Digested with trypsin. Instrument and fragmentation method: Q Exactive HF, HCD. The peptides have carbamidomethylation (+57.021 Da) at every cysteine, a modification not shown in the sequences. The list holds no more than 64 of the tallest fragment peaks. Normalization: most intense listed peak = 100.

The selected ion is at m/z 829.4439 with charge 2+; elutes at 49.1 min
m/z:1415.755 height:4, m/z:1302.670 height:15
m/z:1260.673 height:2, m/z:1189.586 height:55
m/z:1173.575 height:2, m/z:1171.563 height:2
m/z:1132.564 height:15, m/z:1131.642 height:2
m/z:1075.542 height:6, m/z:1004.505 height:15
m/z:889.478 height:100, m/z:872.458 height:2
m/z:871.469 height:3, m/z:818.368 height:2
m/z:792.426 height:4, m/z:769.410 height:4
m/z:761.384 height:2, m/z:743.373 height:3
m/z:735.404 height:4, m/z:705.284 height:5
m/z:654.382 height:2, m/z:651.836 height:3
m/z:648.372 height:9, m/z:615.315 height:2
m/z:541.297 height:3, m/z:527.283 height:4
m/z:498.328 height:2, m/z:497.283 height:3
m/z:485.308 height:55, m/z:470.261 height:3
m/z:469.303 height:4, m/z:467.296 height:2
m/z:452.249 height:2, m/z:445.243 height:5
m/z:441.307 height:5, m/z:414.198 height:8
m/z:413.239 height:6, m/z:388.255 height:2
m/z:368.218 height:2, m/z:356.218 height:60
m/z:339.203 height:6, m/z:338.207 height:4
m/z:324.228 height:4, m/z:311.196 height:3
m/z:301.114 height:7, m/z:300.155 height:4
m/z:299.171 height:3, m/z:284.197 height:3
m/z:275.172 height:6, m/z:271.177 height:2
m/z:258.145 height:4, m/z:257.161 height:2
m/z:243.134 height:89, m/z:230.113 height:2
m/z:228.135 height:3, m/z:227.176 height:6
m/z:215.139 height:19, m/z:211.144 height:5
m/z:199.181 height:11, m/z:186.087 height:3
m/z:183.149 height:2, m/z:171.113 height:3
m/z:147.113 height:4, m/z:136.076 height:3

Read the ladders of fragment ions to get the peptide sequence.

Neutral precursor mass: 1656.873 Da, from m/z 829.4439 at charge 2+.

The y series goes from the C-terminus, and its starting value is water plus a proton (19.018):
y1 147.113: +128.095 = K
y2 275.172: +128.059 = Q
y3 388.255: +113.083 = L/I
y4 485.308: +97.053 = P
y5 648.372: +163.064 = Y
y6 735.404: +87.032 = S
y7 792.426: +57.022 = G
y8 889.478: +97.052 = P
y9 1004.505: +115.027 = D
y10 1075.542: +71.037 = A
y11 1132.564: +57.022 = G
y12 1189.586: +57.022 = G
y13 1302.670: +113.084 = L/I
y14 1415.755: +113.085 = L/I
Mass difference, last y ion to MH+: 242.13 = possibly E + L/I, or K + N (order not shown)

b-ion ladder, read starting at the N-terminus, from a single proton (1.007):
b2 243.134: +242.127 = possibly E + L/I, or K + N (order not shown)
b3 356.218: +113.084 = L/I
b4 469.303: +113.085 = L/I
b? 654.382: +185.079 = possibly A + N, or G + Q (order not shown)
b? 769.410: +115.028 = D
b? 1173.575: +404.165 = a stretch that the mass alone does not identify

Sequence with mass gaps: {242.127}LLGGADPGSYPLQK. L = Leu or Ile.

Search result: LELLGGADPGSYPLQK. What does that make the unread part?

The gap of 242.127 is LE, calculated 242.127.
Peptide mass: 1656.872 Da (calculated).

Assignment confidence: almost certain
Matched peaks:
| m/z | ion |
|---|---|
| 889.48 | y8 |
| 243.13 | b2 |
| 356.22 | b3 |
| 485.31 | y4 |
| 1189.59 | y12 |
| 215.14 | a2 |
| 1004.51 | y9 |
| 1302.67 | y13 |
| 1132.56 | y11 |
| 199.18 | internal-LL-CO |
| 648.37 | y5 |
| 301.11 | internal-GGAD |
| 227.18 | internal-LL |
| 339.20 | internal-PLQ |
| 413.24 | internal-ELLG |
| 275.17 | y2 |
| 1075.54 | y10 |
| 441.31 | a4 |
| 445.24 | y8(2+) |
| 211.14 | internal-PL |
| 769.41 | b8 |
| 792.43 | y7 |
| 1415.76 | y14 |
| 735.40 | y6 |
| 258.15 | y2-NH3 |
| 469.30 | b4 |
| 147.11 | y1 |
| 338.21 | b3-H2O |
| 299.17 | internal-LGGA |
| 871.47 | y8-H2O |
| 228.14 | internal-LGG |
| 136.08 | imm. Y |
| 186.09 | internal-GGA |
| 284.20 | internal-LLG |
| 651.84 | y13(2+) |
| 171.11 | internal-LG |
| 257.16 | y2-H2O |
| 872.46 | y8-NH3 |
| 1173.58 | b12 |
| 654.38 | b7 |
| 467.30 | y4-H2O |
| 615.32 | internal-PGSYPL |
| 388.26 | y3 |
| 183.15 | internal-PL-CO |